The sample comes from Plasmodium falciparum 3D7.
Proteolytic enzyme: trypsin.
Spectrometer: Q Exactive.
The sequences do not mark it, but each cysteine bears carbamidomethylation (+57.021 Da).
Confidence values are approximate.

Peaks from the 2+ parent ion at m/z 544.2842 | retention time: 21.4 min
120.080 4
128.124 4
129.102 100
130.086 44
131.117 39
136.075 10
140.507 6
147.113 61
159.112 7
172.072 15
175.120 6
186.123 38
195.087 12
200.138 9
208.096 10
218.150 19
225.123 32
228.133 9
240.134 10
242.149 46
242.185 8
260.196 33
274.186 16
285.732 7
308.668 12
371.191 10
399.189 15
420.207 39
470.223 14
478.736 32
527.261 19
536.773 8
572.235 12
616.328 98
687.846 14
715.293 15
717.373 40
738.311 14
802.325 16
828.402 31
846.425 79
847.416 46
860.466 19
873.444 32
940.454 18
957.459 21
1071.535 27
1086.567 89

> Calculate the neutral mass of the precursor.
Subtract 1.00728 from the m/z and multiply the result by 2: 1086.554 Da.

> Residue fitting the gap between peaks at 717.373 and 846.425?
Observed 129.052, residue mass 129.043, matched to glutamate (E).

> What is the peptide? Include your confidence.
- IQETPVSN(deam)AK: 98%

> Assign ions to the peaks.
129.102,y1-H2O
130.086,y1-NH3
147.113,y1
200.138,y2-H2O
218.150,y2
225.123,b2-NH3
242.149,b2
308.668,y6^2
371.191,b3
399.189,int. PVSN(deam)
420.207,y4
470.223,int. PVSN(deam)A
478.736,y9-H2O^2
616.328,y6
717.373,y7
828.402,y8-H2O
846.425,y8
957.459,y9-NH3

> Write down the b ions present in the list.
b2 and b3.

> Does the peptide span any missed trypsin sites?
Missed cleavages: none.